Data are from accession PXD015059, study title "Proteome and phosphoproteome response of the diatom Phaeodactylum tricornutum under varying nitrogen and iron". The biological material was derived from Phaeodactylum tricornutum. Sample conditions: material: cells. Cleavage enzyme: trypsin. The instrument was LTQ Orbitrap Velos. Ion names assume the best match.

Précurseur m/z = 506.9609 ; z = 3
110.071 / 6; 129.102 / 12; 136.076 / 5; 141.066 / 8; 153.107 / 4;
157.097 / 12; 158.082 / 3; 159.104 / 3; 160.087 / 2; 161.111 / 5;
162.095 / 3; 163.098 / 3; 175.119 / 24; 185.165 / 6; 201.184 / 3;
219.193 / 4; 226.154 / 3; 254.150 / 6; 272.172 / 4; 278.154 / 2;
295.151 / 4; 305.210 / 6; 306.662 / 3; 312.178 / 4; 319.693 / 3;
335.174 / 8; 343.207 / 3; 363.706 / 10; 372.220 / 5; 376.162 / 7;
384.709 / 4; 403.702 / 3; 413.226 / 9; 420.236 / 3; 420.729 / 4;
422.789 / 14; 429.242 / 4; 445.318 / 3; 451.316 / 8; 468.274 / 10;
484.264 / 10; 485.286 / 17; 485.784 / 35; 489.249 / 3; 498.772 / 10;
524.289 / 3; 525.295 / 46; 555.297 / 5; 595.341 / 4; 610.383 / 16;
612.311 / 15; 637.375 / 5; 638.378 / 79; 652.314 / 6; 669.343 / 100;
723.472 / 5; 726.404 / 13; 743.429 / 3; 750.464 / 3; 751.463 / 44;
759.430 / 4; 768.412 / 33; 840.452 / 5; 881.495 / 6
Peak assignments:
  175.119 y1
  312.178 y2
  413.226 y3
  484.264 y4
  555.297 y5
  278.154 y5²⁺
  612.311 y6
  306.662 y6²⁺
  669.343 y7
  335.174 y7²⁺
  768.412 y8
  384.709 y8²⁺
  881.495 y9
  468.274 b1
  525.295 b2
  638.378 b3
  751.463 b4
  295.151 y2-NH3
  652.314 y7-NH3
  610.383 a3
  723.472 a4
  129.102 VG-CO internal
  157.097 VG internal
  110.071 imm(H)
  136.076 imm(Y)
  305.210 intact tag
Candidate: (itraq8)-YGLLVGGAATHR
Estimated confidence: very high
Modified residues: an iTRAQ 8-plex tag on the N-terminus | Chemical formula: C61[13C]7H111N20[15N]O18 | Calculated monoisotopic mass: 1517.8621 Da | Precursor error: -0.8 ppm | Intensity explained: 67% | Backbone bonds with an ion: 11 of 11 | Protein: Nicotinate-nucleotide pyrophosphorylase [carboxylating] (PTTT1_LOCUS48995, A0A8J9X801) | Position in protein: 157-168 | Taxon: Phaeodactylum tricornutum | Order not fixed by the main ion series: none